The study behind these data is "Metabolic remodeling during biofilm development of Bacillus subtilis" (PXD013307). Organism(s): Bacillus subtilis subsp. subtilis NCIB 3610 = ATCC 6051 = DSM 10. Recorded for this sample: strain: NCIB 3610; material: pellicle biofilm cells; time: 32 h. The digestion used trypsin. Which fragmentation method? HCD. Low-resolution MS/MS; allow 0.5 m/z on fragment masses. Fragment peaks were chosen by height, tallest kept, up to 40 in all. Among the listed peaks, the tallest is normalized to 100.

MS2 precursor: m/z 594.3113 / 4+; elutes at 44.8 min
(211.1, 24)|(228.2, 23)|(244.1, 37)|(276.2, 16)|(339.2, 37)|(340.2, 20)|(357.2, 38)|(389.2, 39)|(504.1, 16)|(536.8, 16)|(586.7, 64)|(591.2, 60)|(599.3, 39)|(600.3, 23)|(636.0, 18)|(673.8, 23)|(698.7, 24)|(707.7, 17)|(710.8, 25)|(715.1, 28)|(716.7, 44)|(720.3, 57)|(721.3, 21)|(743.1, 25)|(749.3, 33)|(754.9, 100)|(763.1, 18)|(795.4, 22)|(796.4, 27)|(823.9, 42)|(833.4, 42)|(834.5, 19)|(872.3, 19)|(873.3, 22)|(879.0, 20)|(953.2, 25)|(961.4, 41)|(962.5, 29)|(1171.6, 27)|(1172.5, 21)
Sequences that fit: {"INELMQHISHPLQIESDITR": 0.99}
Modified residues: none | Formula: C102H168N30O33S | Calculated mass: 2373.2111 Da | Precursor error: +2.1 ppm | Matched intensity: 62% | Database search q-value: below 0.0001 | Taxon: Bacillus subtilis | Neutral mass: 2373.216 Da | Residues whose order the peaks leave open: I1-N2, M5-Q6, I8-H10, P11-L12, T19-R20
Peak identities:
276.2: y2
389.2: y3
504.1: y4
591.2: y5
720.3: y6
833.4: y7
961.4: y8
1171.6: y10
586.7: y10^2
754.9: y13^2
823.9: y14^2
953.2: y16^2
716.7: y18^3
228.2: b2
357.2: b3
707.7: b12^2
211.1: b2-NH3
339.2: b3-H2O
721.3: y6 iso1
834.5: y7 iso1
1172.5: y10 iso1